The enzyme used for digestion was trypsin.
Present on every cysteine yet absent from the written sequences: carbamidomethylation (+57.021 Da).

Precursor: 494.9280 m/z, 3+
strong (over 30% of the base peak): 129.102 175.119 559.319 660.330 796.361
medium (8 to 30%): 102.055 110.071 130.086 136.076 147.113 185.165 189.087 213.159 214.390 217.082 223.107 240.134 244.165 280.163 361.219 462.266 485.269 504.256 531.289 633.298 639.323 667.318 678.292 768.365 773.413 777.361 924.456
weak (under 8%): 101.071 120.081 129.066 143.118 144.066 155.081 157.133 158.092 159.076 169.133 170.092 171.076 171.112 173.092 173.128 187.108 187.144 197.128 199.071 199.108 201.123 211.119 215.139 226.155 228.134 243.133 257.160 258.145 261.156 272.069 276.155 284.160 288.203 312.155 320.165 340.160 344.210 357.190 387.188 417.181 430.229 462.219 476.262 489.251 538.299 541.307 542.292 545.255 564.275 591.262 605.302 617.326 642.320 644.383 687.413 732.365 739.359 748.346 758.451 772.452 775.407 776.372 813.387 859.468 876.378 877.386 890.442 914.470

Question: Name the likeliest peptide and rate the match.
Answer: AREFYEKPTSVR
ID confidence: 0.99
Also possible: nothing close

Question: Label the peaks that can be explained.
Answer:
559.319 y5
796.361 b6
175.119 y1
768.365 a6
136.076 Imm-Y
280.163 y5 2+
462.266 y4
667.318 b5
639.323 a5
924.456 b7
504.256 b4
102.055 Imm-E
361.219 y3
120.081 Imm-F
541.307 y5-H2O
158.092 y1-NH3
687.413 y6
542.292 y5-NH3
476.262 a4
357.190 b3
344.210 y6 2+
489.251 prec-NH3 3+
605.302 b10 2+
340.160 b3-NH3
211.119 b2-NH3
257.160 y2-NH3
170.092 b3-H2O 2+